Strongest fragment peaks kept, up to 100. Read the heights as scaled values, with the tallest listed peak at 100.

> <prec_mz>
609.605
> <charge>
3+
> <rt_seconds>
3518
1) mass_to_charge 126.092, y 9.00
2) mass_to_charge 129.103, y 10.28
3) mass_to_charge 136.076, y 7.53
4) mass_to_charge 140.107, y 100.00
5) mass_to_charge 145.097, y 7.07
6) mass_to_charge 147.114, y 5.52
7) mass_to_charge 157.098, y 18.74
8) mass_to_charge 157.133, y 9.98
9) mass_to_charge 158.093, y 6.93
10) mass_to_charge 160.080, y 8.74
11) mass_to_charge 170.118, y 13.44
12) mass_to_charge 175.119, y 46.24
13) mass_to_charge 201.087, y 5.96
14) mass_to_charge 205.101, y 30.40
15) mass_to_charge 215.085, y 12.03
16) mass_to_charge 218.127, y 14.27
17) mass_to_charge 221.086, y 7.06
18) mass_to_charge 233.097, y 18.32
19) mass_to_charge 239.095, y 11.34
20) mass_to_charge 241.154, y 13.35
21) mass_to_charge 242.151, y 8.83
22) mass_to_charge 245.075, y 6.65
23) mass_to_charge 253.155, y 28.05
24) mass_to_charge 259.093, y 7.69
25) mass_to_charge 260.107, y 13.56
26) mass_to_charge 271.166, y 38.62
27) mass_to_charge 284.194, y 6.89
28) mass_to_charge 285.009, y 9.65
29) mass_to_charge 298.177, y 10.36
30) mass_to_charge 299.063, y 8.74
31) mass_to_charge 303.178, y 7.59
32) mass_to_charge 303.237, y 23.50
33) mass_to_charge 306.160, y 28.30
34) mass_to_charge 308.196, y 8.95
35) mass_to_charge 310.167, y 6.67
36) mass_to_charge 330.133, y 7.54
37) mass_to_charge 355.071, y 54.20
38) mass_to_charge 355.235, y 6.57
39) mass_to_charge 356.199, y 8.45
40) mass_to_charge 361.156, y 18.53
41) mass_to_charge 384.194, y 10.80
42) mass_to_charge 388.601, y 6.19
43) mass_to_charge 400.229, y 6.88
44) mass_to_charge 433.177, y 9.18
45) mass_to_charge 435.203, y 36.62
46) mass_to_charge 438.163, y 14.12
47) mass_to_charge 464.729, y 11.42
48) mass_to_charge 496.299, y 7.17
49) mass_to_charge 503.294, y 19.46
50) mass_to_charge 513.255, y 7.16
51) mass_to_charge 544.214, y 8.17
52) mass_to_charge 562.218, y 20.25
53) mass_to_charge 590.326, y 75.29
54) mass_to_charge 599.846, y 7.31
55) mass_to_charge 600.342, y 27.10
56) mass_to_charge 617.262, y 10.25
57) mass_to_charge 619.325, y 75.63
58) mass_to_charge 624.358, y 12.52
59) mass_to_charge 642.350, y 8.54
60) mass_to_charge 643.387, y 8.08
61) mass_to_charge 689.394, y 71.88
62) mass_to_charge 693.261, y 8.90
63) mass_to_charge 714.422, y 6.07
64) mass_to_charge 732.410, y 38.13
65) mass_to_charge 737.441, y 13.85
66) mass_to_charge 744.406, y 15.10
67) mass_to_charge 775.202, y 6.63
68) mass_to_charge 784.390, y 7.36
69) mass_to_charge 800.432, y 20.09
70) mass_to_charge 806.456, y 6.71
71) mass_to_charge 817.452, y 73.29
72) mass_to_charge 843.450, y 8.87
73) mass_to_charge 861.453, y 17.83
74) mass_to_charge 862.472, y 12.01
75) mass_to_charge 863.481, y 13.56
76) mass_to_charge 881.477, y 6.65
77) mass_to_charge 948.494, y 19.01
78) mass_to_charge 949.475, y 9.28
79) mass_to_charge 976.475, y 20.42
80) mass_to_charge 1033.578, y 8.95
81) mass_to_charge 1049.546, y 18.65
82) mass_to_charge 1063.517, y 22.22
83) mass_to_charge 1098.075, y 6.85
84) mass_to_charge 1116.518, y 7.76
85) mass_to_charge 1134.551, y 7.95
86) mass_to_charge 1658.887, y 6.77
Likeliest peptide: MTAEEMASDELK[+56.0262]EMR
Probability correct: 90%
Modified residues: propionylation on K12 | Calculated mass: 1825.7896 Da | Explained intensity: 29% | Cleavages seen: 12 of 14 | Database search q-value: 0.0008 | Organism: Homo sapiens
Matched peaks: 158.093 = y1-NH3, 175.119 = y1, 205.101 = a2, 215.085 = b2-H2O, 233.097 = b2, 306.160 = y2, 310.167 = y4^2, 330.133 = int AEE, 433.177 = b4, 435.203 = y3, 544.214 = b5-H2O, 562.218 = b5, 619.325 = y4, 693.261 = b6, 732.410 = y5, 843.450 = y6-H2O, 861.453 = y6, 976.475 = y7, 1063.517 = y8, 1134.551 = y9

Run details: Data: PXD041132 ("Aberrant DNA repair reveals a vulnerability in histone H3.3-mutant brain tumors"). The sample material stems from Homo sapiens. The sample: strain: U2OS; material: cells (histone gel bands from total extract). Protease for the digest: trypsin. Instrument used: Q Exactive HF. Fragmentation used: HCD.